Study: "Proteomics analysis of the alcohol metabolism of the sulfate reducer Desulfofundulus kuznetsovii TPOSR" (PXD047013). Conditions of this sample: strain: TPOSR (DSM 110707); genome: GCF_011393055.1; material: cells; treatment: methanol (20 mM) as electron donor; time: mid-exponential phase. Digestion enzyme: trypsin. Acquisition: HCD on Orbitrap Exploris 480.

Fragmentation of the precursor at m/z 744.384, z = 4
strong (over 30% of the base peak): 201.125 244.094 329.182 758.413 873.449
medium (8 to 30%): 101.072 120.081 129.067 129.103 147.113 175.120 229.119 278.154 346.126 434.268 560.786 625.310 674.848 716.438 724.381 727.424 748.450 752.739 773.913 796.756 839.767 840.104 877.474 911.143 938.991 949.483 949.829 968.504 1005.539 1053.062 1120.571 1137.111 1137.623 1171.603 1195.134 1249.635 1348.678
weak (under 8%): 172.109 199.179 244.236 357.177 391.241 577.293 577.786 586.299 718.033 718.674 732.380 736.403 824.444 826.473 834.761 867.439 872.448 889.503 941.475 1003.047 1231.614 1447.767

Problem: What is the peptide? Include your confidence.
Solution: AGDITEDPATKDLTVVVEDQETQKLMK
Posterior probability: 99%

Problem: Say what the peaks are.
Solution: 101.07 -> a2, 129.07 -> b2, 129.10 -> y1-H2O, 147.11 -> y1, 201.13 -> internal TV, 229.12 -> internal DI, 244.09 -> b3, 278.15 -> y2, 329.18 -> a4, 346.13 -> internal TED, 357.18 -> b4, 391.24 -> y3, 560.79 -> y9²⁺, 625.31 -> y10²⁺, 674.85 -> y11²⁺, 724.38 -> y12²⁺, 748.45 -> y6, 758.41 -> y20³⁺, 773.91 -> y13²⁺, 796.76 -> y21³⁺, 824.44 -> y14²⁺, 839.77 -> y22³⁺, 840.10 -> y22³⁺ M+1, 872.45 -> y15-NH3²⁺, 873.45 -> y23³⁺, 877.47 -> y7, 911.14 -> y24³⁺, 949.48 -> y25³⁺, 968.50 -> y26³⁺, 1005.54 -> y8, 1053.06 -> y18²⁺, 1120.57 -> y9, 1137.11 -> y20²⁺, 1231.61 -> y10-H2O, 1348.68 -> y11, 1447.77 -> y12

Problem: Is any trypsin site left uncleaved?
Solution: Cleavage did not occur after K11 and K24; the total is 2.

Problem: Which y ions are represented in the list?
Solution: y1, y2, y3, y6, y7, y8, y9, y10, y11, y12, y13, y14, y18, y20, y21, y22, y23, y24, y25 and y26.

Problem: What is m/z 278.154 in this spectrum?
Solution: mz=278.154; ion=y2; description=the last 2 residues (MK), charge 1+

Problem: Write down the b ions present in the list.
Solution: b2, b3 and b4.